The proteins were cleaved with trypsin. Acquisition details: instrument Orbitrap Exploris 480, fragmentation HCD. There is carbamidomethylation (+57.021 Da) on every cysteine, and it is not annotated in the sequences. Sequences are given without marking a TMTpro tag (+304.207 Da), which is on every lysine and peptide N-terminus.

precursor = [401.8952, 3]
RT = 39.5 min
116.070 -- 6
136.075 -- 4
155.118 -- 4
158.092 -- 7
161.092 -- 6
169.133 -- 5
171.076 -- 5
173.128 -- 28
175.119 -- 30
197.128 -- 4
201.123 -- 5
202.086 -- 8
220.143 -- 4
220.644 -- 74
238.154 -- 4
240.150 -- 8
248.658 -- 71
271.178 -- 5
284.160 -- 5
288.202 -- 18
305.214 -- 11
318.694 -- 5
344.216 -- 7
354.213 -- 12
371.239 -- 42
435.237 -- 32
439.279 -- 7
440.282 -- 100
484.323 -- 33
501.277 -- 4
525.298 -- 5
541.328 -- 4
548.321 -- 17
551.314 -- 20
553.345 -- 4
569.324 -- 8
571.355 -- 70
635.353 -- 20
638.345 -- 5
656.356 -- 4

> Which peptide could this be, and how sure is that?
YTSLM[+15.9949]LR
Confidence: almost certain
Next best: none

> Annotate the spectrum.
mz,ion
175.119,y1
288.202,y2
435.237,y3
548.321,y4
635.353,y5
569.324,b2
656.356,b3
158.092,y1-17
271.178,y2-17
371.239,y3-64
484.323,y4-64
571.355,y5-64
551.314,b2-18
638.345,b3-18
440.282,a1
541.328,a2
136.075,Imm-Y
305.214,intact tag

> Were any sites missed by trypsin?
Missed sites: 0.